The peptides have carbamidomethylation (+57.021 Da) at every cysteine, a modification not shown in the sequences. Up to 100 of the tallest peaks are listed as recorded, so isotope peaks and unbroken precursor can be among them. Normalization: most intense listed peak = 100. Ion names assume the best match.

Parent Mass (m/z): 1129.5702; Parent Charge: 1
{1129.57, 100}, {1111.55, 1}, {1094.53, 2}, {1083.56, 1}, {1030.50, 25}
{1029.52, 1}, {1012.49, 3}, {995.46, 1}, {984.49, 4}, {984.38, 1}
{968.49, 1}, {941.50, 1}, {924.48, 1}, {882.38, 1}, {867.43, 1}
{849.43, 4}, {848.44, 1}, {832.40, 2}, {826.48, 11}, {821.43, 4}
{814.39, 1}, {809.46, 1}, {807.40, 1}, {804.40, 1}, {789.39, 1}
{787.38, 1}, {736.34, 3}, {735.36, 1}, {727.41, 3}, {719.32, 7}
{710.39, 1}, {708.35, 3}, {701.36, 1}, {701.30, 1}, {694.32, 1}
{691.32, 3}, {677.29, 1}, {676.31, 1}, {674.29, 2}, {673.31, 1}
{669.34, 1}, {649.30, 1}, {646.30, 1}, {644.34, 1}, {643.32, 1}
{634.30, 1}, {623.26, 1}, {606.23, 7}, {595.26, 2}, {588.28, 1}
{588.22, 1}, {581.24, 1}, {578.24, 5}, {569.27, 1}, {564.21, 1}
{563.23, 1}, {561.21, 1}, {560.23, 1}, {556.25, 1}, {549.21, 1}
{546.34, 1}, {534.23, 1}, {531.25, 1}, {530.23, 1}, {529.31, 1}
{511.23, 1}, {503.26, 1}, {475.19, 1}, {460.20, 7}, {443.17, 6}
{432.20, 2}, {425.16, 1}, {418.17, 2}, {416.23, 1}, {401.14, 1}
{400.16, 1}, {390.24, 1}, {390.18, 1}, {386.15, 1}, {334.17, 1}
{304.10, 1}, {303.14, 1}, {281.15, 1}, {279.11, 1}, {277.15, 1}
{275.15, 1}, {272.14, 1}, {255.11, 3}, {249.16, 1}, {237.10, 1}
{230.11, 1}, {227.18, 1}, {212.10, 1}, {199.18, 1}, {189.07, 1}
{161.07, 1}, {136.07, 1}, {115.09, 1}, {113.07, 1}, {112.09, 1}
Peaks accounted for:
y2 +YV	281.15
y6	826.48
y7 +D	941.50
b2 +GM	189.07
b3 +D	304.10
b4 +R	460.20
b5 +Y	623.26
b6 +L	736.34
b7 +I	849.43
b8 +Y	1012.49
y6-NH3	809.46
y7-NH3	924.48
b4-NH3	443.17
b5-NH3	606.23
b6-NH3	719.32
b7-NH3	832.40
b8-NH3	995.46
a2	161.07
a4	432.20
a5	595.26
a6	708.35
a7	821.43
a8	984.49
precursor-H2O	1111.55
precursor	1129.57
internal YLI	390.24
internal RYLI	546.34
Imm-R-NH3	112.09
Imm-Y	136.07
Candidate: GMDRYLIYV, very high
Modified residues: none; Calculated mass: 1128.5638 Da; Precursor mass error: -0.7 ppm; Bond coverage: 7 of 8; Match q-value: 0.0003; Source protein: Integrin beta-2 (ITGB2, P05107); Location: 681-689; Measured neutral mass: 1128.563 Da; Order taken from the database: G1-M2

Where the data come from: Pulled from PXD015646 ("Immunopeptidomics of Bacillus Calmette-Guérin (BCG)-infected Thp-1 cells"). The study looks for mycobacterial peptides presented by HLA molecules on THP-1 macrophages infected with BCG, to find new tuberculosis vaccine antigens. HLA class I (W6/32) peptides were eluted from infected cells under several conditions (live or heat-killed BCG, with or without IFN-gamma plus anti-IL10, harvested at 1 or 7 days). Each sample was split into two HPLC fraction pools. The sample: organism: Homo sapiens infected with Mycobacterium bovis BCG; strain: THP-1; material: macrophage-like cells (PMA-differentiated); treatment: infection with BCG-GFP; extract: HLA class I-bound peptides (W6/32 immunoprecipitation); fraction: pooled odd HPLC fractions. These are peptides measured without any protease digest. Instrument used: Orbitrap Fusion Lumos.